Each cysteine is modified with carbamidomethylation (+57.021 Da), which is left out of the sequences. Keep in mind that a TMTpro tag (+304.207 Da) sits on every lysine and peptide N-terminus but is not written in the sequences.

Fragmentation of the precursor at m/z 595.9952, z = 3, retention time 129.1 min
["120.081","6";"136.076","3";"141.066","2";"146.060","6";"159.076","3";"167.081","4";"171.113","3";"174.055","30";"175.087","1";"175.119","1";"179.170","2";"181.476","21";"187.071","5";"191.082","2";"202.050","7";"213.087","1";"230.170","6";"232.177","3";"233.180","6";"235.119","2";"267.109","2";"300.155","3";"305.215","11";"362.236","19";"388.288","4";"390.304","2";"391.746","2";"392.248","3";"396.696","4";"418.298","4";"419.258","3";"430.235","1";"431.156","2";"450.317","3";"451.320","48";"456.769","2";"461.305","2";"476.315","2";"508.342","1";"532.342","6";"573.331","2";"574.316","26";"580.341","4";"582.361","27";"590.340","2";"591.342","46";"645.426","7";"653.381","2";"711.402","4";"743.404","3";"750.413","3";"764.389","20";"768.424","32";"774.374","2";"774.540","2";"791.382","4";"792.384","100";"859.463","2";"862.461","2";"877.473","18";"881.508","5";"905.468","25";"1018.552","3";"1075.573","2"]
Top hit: GPDW[Dioxidation]ILGEMK
Estimated confidence: 90%
Could also be: -
Molecular formula: C68[13C]14H130N14[15N]4O23S; Monoisotopic mass: 1784.9628 Da; Mass error: +0.5 ppm; Cleavages seen: 8 of 9; Species: Mus musculus
Annotated peaks: b(4) = 792.384, y(1) = 451.320, y(4) = 768.424, y(2) = 582.361, b(3) = 574.316, b(5) = 905.468, a(4) = 764.389, b(1) = 362.236, a(5) = 877.473, cleaved tag = 305.215, y(5) = 881.508, internal GE = 187.071, y(3) = 711.402, internal LG = 171.113, b(6) = 1018.552, internal LGE = 300.155, y(4)-H2O = 750.413, internal GE-CO = 159.076, internal PDW[Dioxidation] = 431.156, b(7) = 1075.573, b(4)-H2O = 774.374, internal PD = 213.087

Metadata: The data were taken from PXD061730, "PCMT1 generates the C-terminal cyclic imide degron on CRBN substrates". Species in the dataset: Homo sapiens and Mus musculus. Sample details: run type: fraction series; material: hippocampus; tmt channels: wild type and Crbn knockout mice (4 each); fraction: 14. Digested with trypsin. Spectra were acquired by HCD fragmentation; the instrument was Orbitrap Eclipse.